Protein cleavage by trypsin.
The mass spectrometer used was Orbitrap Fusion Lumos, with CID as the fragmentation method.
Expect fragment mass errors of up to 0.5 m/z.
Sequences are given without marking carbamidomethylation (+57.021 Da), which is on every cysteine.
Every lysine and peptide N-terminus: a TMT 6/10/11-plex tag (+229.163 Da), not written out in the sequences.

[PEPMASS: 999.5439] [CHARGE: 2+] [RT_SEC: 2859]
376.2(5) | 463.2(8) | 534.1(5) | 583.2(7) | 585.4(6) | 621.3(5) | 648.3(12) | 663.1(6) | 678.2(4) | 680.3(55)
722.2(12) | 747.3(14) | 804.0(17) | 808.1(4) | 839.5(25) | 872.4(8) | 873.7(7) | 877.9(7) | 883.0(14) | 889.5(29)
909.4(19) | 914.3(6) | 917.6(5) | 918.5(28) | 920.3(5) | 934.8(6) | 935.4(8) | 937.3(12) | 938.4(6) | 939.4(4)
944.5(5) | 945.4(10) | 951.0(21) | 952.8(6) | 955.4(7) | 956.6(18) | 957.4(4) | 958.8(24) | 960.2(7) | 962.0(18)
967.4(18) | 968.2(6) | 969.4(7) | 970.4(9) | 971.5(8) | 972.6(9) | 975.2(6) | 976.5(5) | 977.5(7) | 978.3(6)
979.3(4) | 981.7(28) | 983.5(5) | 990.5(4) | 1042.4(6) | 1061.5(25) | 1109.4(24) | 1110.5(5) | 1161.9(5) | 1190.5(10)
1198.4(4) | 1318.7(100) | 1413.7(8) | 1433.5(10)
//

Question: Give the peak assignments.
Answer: 918.5 is b16++, 839.5 is b14++, 962.0 is b17++, 956.6 is b6, 804.0 is b13++, 883.0 is b15++, 945.4 is y11, 1413.7 is y15, 585.4 is b3, 990.5 is p-H2O++, 957.4 is b6 isotope

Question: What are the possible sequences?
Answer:
  ILESQRPPASNAIASASG (confidence 0.99)